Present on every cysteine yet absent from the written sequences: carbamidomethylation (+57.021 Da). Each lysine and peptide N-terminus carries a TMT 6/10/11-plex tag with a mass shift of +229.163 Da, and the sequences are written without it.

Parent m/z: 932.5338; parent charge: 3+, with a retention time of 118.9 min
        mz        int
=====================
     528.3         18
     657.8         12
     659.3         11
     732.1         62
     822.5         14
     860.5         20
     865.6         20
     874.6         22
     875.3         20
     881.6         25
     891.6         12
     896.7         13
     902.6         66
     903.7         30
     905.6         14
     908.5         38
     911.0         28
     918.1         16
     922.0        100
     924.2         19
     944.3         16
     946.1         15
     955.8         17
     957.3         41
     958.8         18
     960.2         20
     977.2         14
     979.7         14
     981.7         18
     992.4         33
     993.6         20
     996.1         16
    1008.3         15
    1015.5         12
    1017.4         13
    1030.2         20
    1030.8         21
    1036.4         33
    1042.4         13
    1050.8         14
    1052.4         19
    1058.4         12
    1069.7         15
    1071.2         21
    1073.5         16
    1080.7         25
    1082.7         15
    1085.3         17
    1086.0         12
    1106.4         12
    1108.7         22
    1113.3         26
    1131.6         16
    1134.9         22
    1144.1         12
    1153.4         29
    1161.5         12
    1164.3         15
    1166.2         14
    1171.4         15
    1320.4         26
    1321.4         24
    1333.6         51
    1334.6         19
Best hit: QGIVHLDLKPENIMCVNK
How sure: 0.90
Modified residues: only the fixed ones; Molecular formula: C115[13C]12H214N29[15N]3O33S2; Monoisotopic mass: 2794.5806 Da; Precursor mass error: -0.4 ppm; Explained intensity: 25%; Cleavages seen: 6 of 17; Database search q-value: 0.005; Protein match: Myosin light chain kinase, smooth muscle (MYLK, Q15746); Protein positions: 1579-1596; Taxon: Homo sapiens; Order taken from the database: Q1-I3, H5-L6, L8-K9, P10-I13, M14-K18
Identified fragments: 1333.6 is y9, 902.6 is y11²⁺ +LK, 960.2 is y12²⁺ +D, 1085.3 is y14²⁺ +HL, 1134.9 is y15²⁺ +V, 528.3 is b3 +QGI, 992.4 is b7, 732.1 is b9²⁺ +LK, 958.8 is b13²⁺, 860.5 is b6-NH3, 1334.6 is y9 M+1

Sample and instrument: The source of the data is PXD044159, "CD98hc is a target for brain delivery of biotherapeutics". The sample was taken from Homo sapiens. Digestion protease: trypsin. Run on Orbitrap Fusion, fragmented with CID. Low-resolution MS/MS; allow 0.5 m/z on fragment masses.